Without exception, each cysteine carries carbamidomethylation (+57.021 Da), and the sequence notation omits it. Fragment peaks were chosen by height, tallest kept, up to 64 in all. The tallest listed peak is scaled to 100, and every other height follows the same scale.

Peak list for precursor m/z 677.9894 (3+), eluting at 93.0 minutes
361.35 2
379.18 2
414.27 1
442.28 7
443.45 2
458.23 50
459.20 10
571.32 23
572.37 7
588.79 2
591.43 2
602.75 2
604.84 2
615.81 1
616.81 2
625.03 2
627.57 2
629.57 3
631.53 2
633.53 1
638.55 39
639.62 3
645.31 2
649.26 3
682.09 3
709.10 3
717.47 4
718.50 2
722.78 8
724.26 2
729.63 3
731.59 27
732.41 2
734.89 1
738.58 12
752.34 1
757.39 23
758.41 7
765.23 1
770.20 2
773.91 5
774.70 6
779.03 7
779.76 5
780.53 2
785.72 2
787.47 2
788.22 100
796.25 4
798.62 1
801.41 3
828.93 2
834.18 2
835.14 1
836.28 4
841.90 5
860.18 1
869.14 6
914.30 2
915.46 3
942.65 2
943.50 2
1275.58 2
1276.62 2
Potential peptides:
* RWVPMMSSDNAWLPRGE 0.99
Mods: none
Molecular formula: C89H134N26O25S2
Precursor error: +0.4 ppm
Matched intensity: 74%
Bond coverage: 7 of 16
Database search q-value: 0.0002
Source protein: Elongation factor 3 (tef3, O94489)
Taxon: Schizosaccharomyces pombe
Neutral mass: 2030.946 Da
Order not shown by the fragments: R1-V3, P4-M5, S7-D9, N10-A11, P14-E17
Peaks accounted for: 788.22 = b13²⁺; 458.23 = y4; 638.55 = b11²⁺; 731.59 = b12²⁺; 571.32 = y5; 757.39 = y6; 738.58 = y13-H2O²⁺; 459.20 = y4+i; 722.78 = b12-NH3²⁺ or b12-H2O²⁺; 442.28 = b3; 572.37 = y5+i; 758.41 = y6+i; 682.09 = y12²⁺; 801.41 = b6; 1275.58 = b11; 1276.62 = b11+i; 942.65 = y8; 443.45 = b3+i

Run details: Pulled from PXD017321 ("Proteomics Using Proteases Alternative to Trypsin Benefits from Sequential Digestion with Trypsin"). Origin (species): Schizosaccharomyces pombe OY26. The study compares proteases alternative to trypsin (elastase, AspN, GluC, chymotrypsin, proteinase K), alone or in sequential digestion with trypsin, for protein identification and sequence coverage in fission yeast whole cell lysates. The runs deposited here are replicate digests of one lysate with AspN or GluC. Sample details: strain: oy26; material: whole cell lysate; extract: in-gel digest with GluC. Digestion was done with Glu-C. Mass spectrometer: LTQ Orbitrap Elite. Fragmentation method: CID. Fragment masses are of low resolution, good to about 0.5 m/z.